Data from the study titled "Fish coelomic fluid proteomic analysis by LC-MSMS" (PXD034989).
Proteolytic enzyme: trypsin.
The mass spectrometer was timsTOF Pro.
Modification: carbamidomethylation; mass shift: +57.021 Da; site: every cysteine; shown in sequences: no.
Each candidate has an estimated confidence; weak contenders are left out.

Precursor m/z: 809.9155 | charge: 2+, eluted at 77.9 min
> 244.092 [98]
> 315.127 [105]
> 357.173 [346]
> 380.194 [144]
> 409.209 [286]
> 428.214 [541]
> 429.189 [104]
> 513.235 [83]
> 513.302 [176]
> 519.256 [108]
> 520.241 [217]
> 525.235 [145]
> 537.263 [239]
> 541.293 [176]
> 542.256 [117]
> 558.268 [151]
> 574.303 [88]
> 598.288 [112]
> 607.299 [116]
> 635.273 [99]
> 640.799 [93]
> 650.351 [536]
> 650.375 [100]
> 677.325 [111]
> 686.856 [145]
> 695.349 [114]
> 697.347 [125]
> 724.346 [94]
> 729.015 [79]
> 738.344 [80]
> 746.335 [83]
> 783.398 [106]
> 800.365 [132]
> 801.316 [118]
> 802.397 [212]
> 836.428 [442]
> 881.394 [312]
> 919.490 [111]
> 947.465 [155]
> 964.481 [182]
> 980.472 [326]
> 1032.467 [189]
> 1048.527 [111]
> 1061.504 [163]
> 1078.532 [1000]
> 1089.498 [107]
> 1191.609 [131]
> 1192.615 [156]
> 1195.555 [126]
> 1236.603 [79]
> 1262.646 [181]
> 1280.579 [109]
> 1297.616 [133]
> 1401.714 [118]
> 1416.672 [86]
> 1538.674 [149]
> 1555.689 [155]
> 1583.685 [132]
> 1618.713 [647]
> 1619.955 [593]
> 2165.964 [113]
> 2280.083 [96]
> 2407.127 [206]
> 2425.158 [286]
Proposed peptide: LDQAINQWLQFDK
Match confidence: confident
Not ruled out: n/a
PTMs: none
Chemical formula: C74H111N19O22
Explained intensity: 46%
Cleavages seen: 8 of 12
Precursor neutral mass: 1617.816 Da
Assigned peaks:
int(DQ)	244.092
int(DQA)	315.127
b3+	357.173
y3+	409.209
b4+	428.214
int(NQW)	429.189
a5+	513.302
y4-H2O+	519.256
y4-NH3+	520.241
y4+	537.263
b5+	541.293
y5+	650.351
y11-H2O++	686.856
b7+	783.398
y6+	836.428
y7-NH3+	947.465
y7+	964.481
y8-NH3+	1061.504
y8+	1078.532
y9+	1191.609
b10-H2O+	1192.615
y10+	1262.646